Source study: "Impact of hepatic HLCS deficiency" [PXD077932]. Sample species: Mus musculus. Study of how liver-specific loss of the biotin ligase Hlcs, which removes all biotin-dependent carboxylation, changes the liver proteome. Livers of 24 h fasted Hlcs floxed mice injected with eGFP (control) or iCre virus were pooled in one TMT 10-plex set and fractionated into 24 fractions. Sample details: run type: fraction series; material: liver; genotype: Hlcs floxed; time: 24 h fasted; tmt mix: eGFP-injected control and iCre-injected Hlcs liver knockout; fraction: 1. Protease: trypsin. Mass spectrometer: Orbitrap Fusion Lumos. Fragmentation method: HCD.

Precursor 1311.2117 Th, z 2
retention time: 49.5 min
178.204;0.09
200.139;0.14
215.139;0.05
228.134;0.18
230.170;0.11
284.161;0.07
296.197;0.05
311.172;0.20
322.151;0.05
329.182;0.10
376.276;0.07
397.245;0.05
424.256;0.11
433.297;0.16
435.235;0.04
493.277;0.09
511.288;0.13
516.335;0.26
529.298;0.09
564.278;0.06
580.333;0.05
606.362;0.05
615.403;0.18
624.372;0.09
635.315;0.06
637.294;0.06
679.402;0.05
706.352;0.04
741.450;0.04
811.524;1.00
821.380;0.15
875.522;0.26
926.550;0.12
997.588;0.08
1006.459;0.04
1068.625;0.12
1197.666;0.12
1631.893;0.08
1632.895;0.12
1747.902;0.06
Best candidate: NITLSLVANPSHLEAADPVVM[Oxidation]GK[TMT6plex]
Assignment confidence: fairly confident
Theoretical neutral mass: 2620.4097 Da | Error: -0.3 ppm | From protein: 2-oxoglutarate dehydrogenase complex component E1 (Ogdh, Q60597) | Position in protein: 365-387 | Observed mass: 2620.409 Da
Labelled peaks: 200.139 a2 | 228.134 b2 | 230.170 whole tag | 296.197 int(PVV) | 311.172 b3-H2O | 322.151 int(PSH) | 329.182 b3 | 376.276 y1 | 424.256 b4-H2O | 433.297 y2 | 435.235 int(PSHL) | 511.288 b5-H2O | 516.335 y3-CH4SO | 529.298 b5 | 564.278 int(PSHLE) | 580.333 y3 | 615.403 y4-CH4SO | 624.372 b6-H2O | 635.315 int(PSHLEA) | 679.402 y4 | 741.450 b7 | 811.524 y6-CH4SO | 875.522 y6 | 926.550 y7-CH4SO | 997.588 y8-CH4SO | 1068.625 y9-CH4SO | 1197.666 y10-CH4SO | 1631.893 y14-CH4SO | 1632.895 y14-CH4SO isotope